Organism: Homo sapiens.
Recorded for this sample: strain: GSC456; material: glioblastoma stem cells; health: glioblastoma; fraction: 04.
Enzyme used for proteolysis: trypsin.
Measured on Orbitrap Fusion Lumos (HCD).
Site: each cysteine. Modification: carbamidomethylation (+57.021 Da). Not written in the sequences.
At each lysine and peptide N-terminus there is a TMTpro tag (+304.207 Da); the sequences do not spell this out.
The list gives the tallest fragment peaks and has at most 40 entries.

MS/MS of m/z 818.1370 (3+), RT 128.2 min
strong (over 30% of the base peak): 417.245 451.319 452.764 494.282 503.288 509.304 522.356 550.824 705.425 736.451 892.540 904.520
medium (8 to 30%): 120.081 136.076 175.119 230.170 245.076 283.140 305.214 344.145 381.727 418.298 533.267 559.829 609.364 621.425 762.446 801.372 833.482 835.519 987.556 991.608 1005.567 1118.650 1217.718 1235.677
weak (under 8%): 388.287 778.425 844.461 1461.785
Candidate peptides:
* GFPVGAATLVDEVGVDVAK (confident, 99%)
PTMs: only the fixed ones | Chemical formula: C99[13C]14H184N22[15N]4O33 | Theoretical neutral mass: 2451.3870 Da | Share of listed intensity explained: 58% | From protein: Trifunctional enzyme subunit alpha, mitochondrial (HADHA, P40939) | Organism: Homo sapiens
Peaks accounted for: 522.356 -> y2+, 451.319 -> y1+, 892.540 -> y6+, 736.451 -> y4+, 705.425 -> b4+, 509.304 -> b2+, 904.520 -> b7+, 987.556 -> b8-H2O+, 621.425 -> y3+, 833.482 -> b6+, 762.446 -> b5+, 1005.567 -> b8+, 835.519 -> y5+, 1118.650 -> b9+, 991.608 -> y7+, 305.214 -> cleaved tag, 120.081 -> Imm-F, 344.145 -> internal VDE, 1235.677 -> y9+, 1217.718 -> b10+, 245.076 -> internal DE, 1461.785 -> b12+